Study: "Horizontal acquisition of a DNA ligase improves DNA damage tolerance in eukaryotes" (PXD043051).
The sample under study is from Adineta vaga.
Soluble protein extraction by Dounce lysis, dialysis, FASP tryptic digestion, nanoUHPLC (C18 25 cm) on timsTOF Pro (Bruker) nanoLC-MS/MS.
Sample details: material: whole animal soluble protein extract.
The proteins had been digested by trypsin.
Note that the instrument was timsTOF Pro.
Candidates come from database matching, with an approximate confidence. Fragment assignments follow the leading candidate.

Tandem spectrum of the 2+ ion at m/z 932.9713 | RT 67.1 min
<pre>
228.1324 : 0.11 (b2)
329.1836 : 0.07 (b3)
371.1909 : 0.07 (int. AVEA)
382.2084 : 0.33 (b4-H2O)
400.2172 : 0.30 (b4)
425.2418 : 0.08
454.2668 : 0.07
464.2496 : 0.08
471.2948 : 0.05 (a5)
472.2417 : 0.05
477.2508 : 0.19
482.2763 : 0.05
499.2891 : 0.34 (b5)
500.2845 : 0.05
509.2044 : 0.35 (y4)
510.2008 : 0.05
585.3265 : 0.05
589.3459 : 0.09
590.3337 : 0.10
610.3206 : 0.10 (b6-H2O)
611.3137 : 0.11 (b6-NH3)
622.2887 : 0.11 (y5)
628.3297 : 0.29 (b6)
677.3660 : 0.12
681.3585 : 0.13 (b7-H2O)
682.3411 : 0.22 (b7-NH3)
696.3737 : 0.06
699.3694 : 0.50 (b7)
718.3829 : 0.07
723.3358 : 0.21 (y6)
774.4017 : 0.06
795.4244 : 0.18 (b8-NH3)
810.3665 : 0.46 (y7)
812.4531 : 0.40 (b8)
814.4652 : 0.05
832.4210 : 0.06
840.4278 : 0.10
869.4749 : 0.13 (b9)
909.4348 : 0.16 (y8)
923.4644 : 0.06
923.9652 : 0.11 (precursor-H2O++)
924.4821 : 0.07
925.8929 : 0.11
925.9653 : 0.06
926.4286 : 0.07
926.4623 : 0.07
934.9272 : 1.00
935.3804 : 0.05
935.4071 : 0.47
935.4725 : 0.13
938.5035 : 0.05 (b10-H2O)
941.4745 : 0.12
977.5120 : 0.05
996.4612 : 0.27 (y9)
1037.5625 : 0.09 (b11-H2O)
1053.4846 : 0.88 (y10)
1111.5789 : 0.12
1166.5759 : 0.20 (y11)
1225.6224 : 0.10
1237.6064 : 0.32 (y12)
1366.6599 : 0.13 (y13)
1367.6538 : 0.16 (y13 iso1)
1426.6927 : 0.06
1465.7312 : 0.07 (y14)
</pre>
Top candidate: NLTAVEALGSVSTIC(+57.02)SDK (secure)
Modifications: carbamidomethylation on C15 | Share of listed intensity explained: 64% | Bonds covered: 13 of 17 | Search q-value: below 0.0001 | Neutral mass: 1863.928 Da | Order not shown by the fragments: N1-L2, C15-K18